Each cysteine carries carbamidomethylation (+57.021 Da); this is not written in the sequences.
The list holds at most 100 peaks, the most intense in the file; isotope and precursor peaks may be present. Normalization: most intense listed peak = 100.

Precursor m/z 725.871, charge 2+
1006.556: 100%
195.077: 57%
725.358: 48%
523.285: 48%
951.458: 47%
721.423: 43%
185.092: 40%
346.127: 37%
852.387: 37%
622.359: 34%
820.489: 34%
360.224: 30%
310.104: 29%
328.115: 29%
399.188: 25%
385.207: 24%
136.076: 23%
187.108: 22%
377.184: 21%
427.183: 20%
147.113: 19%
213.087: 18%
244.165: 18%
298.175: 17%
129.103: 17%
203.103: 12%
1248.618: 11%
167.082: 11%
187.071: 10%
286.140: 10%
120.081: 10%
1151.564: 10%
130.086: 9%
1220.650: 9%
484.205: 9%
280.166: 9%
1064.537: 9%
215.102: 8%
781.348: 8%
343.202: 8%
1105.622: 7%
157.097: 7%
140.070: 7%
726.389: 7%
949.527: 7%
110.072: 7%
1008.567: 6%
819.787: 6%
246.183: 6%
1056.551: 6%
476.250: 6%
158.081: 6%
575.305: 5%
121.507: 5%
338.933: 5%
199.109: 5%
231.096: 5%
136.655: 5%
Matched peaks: 129.10 is y1-H2O | 130.09 is y1-NH3 | 136.08 is imm Y | 147.11 is y1 | 157.10 is int VG | 187.07 is int GE | 187.11 is int DV-CO | 203.10 is a2 | 213.09 is b2-H2O | 215.10 is int DV | 231.10 is b2 | 246.18 is y2 | 286.14 is int VGE | 328.12 is b3-H2O | 343.20 is y3-NH3 | 346.13 is b3 | 360.22 is y3 | 377.18 is int VYN | 385.21 is int VGEV | 427.18 is b4-H2O | 476.25 is int VVYN | 484.21 is b5-H2O | 523.29 is y4 | 622.36 is y5 | 721.42 is y6 | 820.49 is y7 | 949.53 is y8 | 1006.56 is y9 | 1105.62 is y10 | 1220.65 is y11
Candidates, best first:
- ETDVGEVVVYNVK, confident
Modifications: none
Formula: C64H103N15O23
Calculated mass: 1449.7351 Da
Matched intensity: 58%
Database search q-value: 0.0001

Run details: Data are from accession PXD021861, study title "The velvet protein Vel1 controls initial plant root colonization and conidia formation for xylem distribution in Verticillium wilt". Derived from Verticillium dahliae JR2. Sample conditions: strain: JR2; material: mycelium; medium: potato dextrose medium; time: 72 h growth; extract: GFP-Trap affinity pull-down. The digesting enzyme was trypsin. Analysis was carried out on Q Exactive HF. These are deconvoluted peaks, so an ion of higher charge, the precursor included, can appear at its 1+ m/z.